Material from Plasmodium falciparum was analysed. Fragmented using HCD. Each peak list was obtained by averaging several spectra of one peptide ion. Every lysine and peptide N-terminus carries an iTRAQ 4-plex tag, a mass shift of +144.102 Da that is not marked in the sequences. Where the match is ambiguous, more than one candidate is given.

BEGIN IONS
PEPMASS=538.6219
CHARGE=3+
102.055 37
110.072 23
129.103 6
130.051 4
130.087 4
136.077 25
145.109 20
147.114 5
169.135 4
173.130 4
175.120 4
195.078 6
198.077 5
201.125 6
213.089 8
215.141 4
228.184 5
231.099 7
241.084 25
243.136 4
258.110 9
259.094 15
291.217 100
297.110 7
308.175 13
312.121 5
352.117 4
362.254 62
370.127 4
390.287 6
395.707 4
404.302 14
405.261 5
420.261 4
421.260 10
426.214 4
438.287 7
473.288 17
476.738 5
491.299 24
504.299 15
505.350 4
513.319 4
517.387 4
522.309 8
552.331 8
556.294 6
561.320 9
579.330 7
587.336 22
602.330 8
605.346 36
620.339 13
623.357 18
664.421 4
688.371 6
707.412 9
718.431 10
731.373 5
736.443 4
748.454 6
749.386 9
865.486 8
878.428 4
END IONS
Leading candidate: YLTTIEEEEAK
Certainty: firm
Theoretical neutral mass: 1612.8440 Da | Bond coverage: 10 of 10 | Organism: Plasmodium falciparum | Stretches of unproven order: none
Annotation: imm E = 102.055; imm Y = 136.077; whole tag = 145.109; internal LT = 215.141; internal EE-CO = 231.099; internal EE-H2O = 241.084; internal IE = 243.136; internal EE = 259.094; y1 = 291.217; b1 = 308.175; y2 = 362.254; b2 = 421.260; y3-H2O = 473.288; y3 = 491.299; b3-H2O = 504.299; b3 = 522.309; y4-H2O = 602.330; b4-H2O = 605.346; y4 = 620.339; b4 = 623.357; b5-H2O = 718.431; y5-H2O = 731.373; b5 = 736.443; y5 = 749.386; b6 = 865.486; y6 = 878.428